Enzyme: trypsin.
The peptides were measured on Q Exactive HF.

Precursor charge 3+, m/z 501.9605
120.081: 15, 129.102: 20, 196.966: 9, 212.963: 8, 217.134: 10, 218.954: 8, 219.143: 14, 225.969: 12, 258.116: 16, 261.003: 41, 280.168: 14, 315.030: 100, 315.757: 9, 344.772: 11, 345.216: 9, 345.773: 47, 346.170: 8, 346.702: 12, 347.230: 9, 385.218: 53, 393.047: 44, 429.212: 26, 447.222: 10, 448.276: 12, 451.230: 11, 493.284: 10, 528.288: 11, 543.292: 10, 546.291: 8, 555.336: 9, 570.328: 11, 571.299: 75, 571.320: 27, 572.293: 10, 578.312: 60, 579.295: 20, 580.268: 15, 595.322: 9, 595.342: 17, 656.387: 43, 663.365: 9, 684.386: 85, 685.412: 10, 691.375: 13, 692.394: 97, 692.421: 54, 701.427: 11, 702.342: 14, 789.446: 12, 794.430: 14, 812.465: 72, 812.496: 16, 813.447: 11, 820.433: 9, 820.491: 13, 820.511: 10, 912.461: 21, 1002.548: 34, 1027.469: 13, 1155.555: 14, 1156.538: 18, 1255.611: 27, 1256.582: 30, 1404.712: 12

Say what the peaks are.
347.23 = y3 +TVK, 448.28 = y4 +T, 595.34 = y5 +F, 692.39 = y6 +P, 346.70 = y6 2+, 820.49 = y7 +K, 385.22 = b3 +RLD, 571.30 = b4 +W, 684.39 = b5 +I, 812.47 = b6 +K, 129.10 = y1-H2O, 578.31 = y5-NH3, 570.33 = b9-H2O 2+, 656.39 = a5, 447.22 = internal PFTT, 543.29 = internal DWIK, 546.29 = internal PFTTV, 120.08 = imm F

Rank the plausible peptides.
{"RLDWIKPFTTVK": 0.99}